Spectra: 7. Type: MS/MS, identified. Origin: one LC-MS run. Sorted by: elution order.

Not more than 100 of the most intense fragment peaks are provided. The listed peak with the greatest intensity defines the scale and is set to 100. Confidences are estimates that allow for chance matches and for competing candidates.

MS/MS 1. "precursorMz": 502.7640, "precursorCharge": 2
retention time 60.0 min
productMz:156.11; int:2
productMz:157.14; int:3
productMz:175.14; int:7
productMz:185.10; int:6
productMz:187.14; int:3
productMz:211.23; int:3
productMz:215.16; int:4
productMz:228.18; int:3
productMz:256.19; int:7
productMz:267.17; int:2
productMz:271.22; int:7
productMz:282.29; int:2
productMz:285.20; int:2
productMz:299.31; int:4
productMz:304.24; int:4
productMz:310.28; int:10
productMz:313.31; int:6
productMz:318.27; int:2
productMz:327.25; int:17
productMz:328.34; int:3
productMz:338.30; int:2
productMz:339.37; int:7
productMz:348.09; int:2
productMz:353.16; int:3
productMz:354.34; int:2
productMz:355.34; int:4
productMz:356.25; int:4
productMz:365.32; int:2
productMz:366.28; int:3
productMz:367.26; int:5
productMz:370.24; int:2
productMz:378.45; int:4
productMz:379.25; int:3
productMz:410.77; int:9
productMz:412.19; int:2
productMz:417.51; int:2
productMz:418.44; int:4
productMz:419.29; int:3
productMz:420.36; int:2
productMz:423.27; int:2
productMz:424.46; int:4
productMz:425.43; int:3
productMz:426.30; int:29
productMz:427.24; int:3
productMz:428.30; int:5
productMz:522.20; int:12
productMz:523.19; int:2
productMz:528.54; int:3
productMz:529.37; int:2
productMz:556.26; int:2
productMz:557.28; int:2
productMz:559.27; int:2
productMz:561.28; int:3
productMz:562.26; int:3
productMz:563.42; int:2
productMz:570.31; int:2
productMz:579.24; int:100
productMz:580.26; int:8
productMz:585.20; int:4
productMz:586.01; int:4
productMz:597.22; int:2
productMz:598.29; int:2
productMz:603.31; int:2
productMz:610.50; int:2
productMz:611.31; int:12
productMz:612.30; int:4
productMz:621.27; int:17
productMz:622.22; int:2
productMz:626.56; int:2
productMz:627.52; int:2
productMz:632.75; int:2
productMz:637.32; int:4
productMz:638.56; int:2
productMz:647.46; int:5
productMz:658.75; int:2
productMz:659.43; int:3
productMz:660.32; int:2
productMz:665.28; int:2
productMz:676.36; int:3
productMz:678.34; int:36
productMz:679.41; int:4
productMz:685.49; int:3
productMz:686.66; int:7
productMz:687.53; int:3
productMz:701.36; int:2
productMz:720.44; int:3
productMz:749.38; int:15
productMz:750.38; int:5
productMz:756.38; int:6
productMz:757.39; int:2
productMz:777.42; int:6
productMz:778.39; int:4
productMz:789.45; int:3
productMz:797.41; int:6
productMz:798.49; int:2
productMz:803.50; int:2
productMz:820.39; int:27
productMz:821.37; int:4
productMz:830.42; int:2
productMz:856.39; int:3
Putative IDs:
- ALAAVGSMER [very strong]
Chemical formula: C41H73N13O14S | Cleavages seen: 8 of 9 | Organism: Bdellovibrio bacteriovorus | Order not shown by the fragments: A1-L2
Identified fragments: 175.14 y1; 185.10 b2; 228.18 a3; 256.19 b3; 304.24 y2; 327.25 b4; 410.77 y8^2+; 426.30 b5; 427.24 b5 iso1; 522.20 y4; 523.19 y4 iso1; 561.28 y5-18; 570.31 b7; 579.24 y5; 580.26 y5 iso1; 678.34 y6; 679.41 y6 iso1; 701.36 b8; 749.38 y7; 750.38 y7 iso1; 820.39 y8; 821.37 y8 iso1; 830.42 b9

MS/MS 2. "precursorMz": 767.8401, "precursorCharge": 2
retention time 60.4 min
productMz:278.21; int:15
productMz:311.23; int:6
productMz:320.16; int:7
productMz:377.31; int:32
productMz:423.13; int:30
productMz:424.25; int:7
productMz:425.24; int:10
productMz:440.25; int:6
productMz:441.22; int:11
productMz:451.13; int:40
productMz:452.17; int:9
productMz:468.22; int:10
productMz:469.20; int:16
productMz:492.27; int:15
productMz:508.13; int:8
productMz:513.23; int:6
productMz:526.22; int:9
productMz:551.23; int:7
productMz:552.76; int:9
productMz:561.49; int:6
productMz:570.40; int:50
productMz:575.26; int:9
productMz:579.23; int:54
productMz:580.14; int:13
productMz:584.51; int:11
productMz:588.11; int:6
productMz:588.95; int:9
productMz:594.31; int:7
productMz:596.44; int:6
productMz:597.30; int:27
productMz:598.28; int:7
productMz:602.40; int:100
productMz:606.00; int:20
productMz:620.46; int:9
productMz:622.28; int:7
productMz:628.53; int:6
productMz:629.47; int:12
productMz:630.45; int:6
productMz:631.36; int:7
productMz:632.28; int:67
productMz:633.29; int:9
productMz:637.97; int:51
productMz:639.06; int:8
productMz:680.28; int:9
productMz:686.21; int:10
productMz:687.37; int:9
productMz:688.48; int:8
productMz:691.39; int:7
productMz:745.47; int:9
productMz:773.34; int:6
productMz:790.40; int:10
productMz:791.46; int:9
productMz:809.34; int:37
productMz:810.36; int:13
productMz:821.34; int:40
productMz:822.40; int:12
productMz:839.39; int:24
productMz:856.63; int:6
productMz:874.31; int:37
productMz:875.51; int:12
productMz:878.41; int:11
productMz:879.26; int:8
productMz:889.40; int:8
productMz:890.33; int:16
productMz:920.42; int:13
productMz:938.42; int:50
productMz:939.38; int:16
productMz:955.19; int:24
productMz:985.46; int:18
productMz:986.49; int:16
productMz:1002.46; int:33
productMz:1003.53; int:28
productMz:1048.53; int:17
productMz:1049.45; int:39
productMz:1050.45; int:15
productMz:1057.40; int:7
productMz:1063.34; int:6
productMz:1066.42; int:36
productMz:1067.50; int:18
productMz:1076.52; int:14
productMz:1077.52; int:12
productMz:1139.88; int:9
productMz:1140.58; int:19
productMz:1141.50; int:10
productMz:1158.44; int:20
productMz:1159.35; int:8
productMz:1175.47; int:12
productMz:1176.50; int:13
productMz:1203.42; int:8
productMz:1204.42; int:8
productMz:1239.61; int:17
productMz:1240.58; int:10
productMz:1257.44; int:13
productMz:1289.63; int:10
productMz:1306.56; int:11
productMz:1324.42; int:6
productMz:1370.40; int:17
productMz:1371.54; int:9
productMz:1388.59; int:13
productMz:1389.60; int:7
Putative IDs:
- EMAHQELGM(ox)DVMK [very strong]
Chemical formula: C62H103N17O22S3 | Cleavages seen: 10 of 12 | Organism: Bdellovibrio bacteriovorus | Order not shown by the fragments: E1-M2, G8-M9
Identified fragments: 278.21 y2; 377.31 y3; 441.22 a4; 451.13 b4-18; 452.17 b4-18 iso1; 469.20 b4; 492.27 y4; 579.23 b5-18; 597.30 b5; 598.28 b5 iso1; 602.40 y10^2+; 622.28 y5-17; 637.97 y11^2+; 809.34 y7; 810.36 y7 iso1; 821.34 b7-18; 822.40 b7-18 iso1; 839.39 b7; 878.41 b8-18; 920.42 y8-18; 938.42 y8; 939.38 y8 iso1; 1049.45 y9-17; 1050.45 y9-17 iso1; 1066.42 y9; 1067.50 y9 iso1; 1158.44 b10; 1159.35 b10 iso1; 1203.42 y10; 1257.44 b11; 1388.59 b12; 1389.60 b12 iso1

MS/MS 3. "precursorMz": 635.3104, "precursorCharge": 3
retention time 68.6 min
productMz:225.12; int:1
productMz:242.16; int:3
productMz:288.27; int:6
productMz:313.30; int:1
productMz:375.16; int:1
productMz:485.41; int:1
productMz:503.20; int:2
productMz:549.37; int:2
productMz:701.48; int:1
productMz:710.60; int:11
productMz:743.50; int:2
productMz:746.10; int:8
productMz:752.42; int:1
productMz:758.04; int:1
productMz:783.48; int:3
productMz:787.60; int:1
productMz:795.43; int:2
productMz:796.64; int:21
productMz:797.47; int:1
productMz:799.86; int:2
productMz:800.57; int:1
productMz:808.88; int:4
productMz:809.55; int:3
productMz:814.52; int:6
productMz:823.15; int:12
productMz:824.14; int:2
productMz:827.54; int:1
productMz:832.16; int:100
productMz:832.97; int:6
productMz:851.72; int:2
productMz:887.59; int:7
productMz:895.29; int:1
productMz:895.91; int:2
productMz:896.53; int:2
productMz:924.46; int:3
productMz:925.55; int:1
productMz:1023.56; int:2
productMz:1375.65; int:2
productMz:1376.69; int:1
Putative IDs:
- IQATAGSDHVEYGTADIR [very strong]
Chemical formula: C80H126N24O30 | Cleavages seen: 8 of 17 | Organism: Bdellovibrio bacteriovorus | Order not shown by the fragments: I1-Q2, G6-H9, Y12-D16, I17-R18
Identified fragments: 242.16 b2; 288.27 y2; 503.20 y9-18^2+; 710.60 y13^2+; 746.10 y14^2+; 795.43 y7; 796.64 y15^2+; 808.88 b16^2+; 823.15 y16-18^2+; 832.16 y16^2+; 924.46 y8; 925.55 y8 iso1; 1023.56 y9

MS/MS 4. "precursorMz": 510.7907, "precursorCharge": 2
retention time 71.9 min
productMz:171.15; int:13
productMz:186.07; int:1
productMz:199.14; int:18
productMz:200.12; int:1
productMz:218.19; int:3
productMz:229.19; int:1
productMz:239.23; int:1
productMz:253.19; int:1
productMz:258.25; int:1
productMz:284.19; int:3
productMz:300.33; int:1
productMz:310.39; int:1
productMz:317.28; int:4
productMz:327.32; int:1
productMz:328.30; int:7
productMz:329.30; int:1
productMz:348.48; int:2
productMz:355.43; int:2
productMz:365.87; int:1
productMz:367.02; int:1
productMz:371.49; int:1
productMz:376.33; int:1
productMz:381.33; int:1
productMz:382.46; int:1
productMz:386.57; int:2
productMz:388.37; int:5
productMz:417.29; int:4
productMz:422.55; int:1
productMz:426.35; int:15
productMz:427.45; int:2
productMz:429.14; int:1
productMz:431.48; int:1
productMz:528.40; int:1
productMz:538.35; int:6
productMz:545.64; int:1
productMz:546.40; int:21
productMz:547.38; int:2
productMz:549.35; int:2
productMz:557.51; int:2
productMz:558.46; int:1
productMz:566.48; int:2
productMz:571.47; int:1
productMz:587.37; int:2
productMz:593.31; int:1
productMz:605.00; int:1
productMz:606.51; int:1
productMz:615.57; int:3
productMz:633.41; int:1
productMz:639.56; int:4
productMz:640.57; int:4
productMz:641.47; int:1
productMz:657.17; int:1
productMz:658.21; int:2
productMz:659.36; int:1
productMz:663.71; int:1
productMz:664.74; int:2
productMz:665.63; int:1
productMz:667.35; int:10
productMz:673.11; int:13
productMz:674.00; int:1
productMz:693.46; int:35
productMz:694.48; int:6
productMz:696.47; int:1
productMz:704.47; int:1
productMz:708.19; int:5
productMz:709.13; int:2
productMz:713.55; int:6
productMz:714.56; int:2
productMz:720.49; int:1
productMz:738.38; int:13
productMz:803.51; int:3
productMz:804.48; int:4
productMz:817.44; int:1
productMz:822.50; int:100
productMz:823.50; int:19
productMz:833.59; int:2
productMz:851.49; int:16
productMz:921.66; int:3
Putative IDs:
- VVEFASAVAK [very strong]
Chemical formula: C47H77N11O14 | Cleavages seen: 6 of 9 | Organism: Bdellovibrio bacteriovorus | Order not shown by the fragments: F4-S6, A9-K10
Identified fragments: 171.15 a2; 199.14 b2; 218.19 y2; 317.28 y3; 328.30 b3; 388.37 y4; 546.40 y6 or b5; 693.46 y7; 694.48 y7 iso1; 803.51 b8; 804.48 y8-18; 822.50 y8; 823.50 y8 iso1; 921.66 y9

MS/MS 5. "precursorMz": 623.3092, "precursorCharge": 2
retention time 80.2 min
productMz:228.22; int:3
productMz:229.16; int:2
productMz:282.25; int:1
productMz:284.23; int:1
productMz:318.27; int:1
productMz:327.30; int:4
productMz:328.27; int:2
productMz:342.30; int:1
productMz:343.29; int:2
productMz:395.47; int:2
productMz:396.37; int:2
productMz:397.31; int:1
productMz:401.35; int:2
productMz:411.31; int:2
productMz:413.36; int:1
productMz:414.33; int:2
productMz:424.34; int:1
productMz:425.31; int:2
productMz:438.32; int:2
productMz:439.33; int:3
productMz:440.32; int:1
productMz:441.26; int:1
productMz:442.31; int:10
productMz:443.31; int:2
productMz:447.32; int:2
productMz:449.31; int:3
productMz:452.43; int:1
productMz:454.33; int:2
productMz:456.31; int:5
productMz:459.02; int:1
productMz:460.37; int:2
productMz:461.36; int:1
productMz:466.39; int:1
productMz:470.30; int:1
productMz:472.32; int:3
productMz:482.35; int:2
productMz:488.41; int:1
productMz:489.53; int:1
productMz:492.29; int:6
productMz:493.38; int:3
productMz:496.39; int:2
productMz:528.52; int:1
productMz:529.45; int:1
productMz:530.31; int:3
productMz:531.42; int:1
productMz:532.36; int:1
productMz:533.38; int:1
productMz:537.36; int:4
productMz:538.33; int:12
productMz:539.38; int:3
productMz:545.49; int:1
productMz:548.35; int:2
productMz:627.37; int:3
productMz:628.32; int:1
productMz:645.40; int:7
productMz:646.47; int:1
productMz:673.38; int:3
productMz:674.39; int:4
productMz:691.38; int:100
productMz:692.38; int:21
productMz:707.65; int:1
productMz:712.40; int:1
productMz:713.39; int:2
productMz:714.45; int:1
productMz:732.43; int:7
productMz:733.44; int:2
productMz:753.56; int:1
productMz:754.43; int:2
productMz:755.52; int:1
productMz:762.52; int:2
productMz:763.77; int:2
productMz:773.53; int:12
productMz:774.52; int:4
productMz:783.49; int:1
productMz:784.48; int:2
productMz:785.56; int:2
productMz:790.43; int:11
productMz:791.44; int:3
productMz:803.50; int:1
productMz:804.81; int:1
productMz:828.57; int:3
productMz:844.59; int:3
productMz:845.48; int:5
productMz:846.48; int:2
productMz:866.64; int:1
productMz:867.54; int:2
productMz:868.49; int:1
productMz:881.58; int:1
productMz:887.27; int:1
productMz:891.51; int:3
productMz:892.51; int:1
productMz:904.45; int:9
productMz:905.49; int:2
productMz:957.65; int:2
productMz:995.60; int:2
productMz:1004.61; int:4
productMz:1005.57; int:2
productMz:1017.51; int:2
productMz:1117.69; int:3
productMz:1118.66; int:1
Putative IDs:
- LDLNVPM(ox)ENGK [very strong]
Chemical formula: C52H88N14O19S | Cleavages seen: 3 of 10 | Organism: Bdellovibrio bacteriovorus | Order not shown by the fragments: L1-L3, P6-K11
Identified fragments: 439.33 b4-17; 456.31 b4; 537.36 b5-18; 538.33 b5-17; 539.38 b5-17 iso1; 673.38 y6-18; 674.39 y6-17; 691.38 y6; 692.38 y6 iso1; 773.53 y7-17; 774.52 y7-17 iso1; 790.43 y7; 791.44 y7 iso1; 904.45 y8; 905.49 y8 iso1

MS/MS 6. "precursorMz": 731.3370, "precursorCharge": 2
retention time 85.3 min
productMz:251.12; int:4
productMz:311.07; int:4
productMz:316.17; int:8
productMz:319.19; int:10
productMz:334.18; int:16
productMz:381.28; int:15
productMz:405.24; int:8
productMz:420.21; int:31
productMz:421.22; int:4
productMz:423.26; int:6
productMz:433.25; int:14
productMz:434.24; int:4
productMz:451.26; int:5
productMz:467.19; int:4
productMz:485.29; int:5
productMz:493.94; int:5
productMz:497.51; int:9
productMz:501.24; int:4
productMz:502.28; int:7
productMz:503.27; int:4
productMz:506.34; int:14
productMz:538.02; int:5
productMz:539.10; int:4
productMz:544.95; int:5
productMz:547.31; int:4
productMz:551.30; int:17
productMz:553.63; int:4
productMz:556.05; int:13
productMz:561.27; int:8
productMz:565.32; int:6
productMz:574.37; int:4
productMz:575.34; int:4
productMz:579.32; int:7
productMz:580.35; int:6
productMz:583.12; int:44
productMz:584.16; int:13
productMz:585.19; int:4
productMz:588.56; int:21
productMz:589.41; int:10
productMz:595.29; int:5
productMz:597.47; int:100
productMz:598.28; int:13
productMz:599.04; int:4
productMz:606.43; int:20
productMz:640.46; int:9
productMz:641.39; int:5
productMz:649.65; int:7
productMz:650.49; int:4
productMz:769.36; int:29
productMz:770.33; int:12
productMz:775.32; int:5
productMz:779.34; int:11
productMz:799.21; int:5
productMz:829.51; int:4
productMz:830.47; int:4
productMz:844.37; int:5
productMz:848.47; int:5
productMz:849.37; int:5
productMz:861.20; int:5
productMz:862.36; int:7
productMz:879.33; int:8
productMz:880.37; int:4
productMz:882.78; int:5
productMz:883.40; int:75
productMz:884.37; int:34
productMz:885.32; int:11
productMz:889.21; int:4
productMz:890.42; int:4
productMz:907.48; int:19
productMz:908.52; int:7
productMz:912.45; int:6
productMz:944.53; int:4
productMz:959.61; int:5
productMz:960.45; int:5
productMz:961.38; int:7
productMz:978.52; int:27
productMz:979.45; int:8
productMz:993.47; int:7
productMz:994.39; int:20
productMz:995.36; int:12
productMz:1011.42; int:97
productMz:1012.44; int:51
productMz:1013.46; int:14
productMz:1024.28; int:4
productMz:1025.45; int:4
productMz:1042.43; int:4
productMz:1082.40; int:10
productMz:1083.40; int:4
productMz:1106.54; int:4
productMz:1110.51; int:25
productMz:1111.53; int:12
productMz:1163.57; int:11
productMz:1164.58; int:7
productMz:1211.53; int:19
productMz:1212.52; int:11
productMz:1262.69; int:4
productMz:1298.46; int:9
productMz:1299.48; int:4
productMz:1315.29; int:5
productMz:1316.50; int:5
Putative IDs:
- YSTVQNWYTGDK [very strong]
Chemical formula: C66H92N16O22 | Cleavages seen: 8 of 11 | Order not shown by the fragments: Y1-S2, G10-K12
Identified fragments: 251.12 b2; 319.19 y3; 334.18 b3-18; 420.21 y4; 421.22 y4 iso1; 423.26 a4; 433.25 b4-18; 434.24 b4-18 iso1; 451.26 b4; 506.34 y8^2+; 551.30 a5; 556.05 y9^2+; 561.27 b5-18; 565.32 y5-18; 579.32 b5; 583.12 y5; 584.16 y5 iso1; 597.47 y10-18^2+; 606.43 y10^2+; 769.36 y6; 770.33 y6 iso1; 862.36 b7-17; 879.33 b7; 880.37 b7 iso1; 883.40 y7; 884.37 y7 iso1; 993.47 y8-18; 994.39 y8-17; 995.36 y8-17 iso1; 1011.42 y8; 1012.44 y8 iso1; 1042.43 b8; 1110.51 y9; 1111.53 y9 iso1; 1211.53 y10; 1212.52 y10 iso1; 1298.46 y11 or b11-17

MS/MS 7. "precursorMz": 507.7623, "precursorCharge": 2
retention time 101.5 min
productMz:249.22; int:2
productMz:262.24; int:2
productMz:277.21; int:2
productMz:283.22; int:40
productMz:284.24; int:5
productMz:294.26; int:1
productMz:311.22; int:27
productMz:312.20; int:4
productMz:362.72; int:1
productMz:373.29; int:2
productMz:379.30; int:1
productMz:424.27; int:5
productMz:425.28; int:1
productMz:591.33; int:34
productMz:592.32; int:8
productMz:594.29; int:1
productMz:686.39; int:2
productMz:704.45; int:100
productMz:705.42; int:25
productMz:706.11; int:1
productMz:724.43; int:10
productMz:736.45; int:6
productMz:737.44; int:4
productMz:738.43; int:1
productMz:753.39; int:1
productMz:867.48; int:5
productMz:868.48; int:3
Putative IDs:
- FYLSLEDK [very strong]
Chemical formula: C48H71N9O15 | Cleavages seen: 5 of 7 | Organism: Bdellovibrio bacteriovorus | Order not shown by the fragments: S4-E6
Identified fragments: 262.24 y2; 283.22 a2; 311.22 b2; 373.29 y3-18; 424.27 b3; 425.28 b3 iso1; 591.33 y5; 592.32 y5 iso1; 686.39 y6-18; 704.45 y6; 705.42 y6 iso1; 736.45 b6-17; 753.39 b6; 867.48 y7; 868.48 b7

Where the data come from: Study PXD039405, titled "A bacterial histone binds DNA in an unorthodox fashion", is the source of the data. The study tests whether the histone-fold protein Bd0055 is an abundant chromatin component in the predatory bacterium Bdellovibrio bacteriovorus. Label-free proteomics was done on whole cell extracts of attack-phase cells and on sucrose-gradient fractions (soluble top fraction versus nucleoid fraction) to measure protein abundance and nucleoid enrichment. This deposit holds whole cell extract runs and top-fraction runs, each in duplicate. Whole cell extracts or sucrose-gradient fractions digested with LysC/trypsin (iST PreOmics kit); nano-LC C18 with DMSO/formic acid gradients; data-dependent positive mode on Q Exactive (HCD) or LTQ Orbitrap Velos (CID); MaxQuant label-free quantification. The sample: organism: Bdellovibrio bacteriovorus; material: cells; extract: sucrose gradient top fraction (soluble cytosolic proteins); method: LTQ Orbitrap Velos, CID, 120 min stepped gradient. Digestion of the proteins employed trypsin. The fragments were produced by CID. Low-resolution MS/MS; allow 0.5 m/z on fragment masses.